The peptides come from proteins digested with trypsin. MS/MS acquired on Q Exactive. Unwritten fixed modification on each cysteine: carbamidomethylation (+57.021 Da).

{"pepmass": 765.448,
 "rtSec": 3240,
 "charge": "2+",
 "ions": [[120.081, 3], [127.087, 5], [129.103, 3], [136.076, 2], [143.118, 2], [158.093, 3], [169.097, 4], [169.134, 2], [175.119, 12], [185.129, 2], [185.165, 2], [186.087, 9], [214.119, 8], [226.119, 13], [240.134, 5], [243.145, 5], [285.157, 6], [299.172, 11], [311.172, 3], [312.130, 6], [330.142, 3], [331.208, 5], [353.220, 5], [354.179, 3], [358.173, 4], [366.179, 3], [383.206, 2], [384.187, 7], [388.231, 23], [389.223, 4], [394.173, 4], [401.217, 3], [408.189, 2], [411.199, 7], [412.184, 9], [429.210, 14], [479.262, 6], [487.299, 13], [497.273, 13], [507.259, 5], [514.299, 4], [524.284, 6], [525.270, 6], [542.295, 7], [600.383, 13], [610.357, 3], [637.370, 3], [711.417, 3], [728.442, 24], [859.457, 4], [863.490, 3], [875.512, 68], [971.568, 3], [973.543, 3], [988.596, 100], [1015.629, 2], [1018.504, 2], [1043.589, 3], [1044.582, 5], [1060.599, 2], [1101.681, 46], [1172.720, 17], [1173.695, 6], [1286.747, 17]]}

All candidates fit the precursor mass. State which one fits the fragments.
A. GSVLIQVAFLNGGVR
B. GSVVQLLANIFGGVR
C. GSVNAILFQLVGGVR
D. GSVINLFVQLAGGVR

Option C.

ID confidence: 99%
Fragment matches: y_9 (988.596) | y_8 (875.512) | y_10 (1101.681) | y_7 (728.442) | y_4 (388.231) | y_11 (1172.720) | b_5 (429.210) | y_6 (600.383) | y_5 (487.299) | b_3-H2O (226.119) | y_1 (175.119) | internal-NAI (299.172) | b_5-NH3 (412.184) | internal-NA (186.087) | internal-VN (214.119) | b_6 (542.295) | b_5-H2O (411.199) | b_6-NH3 (525.270) | internal-VNA (285.157) | b_6-H2O (524.284) | y_3 (331.208) | b_4 (358.173) | a_6 (514.299) | y_1-NH3 (158.093) | immonium F (120.081) | y_9-NH3 (971.568) | b_10 (1043.589) | y_7-NH3 (711.417) | a_5 (401.217) | b_7-H2O (637.370) | internal-AI (185.129)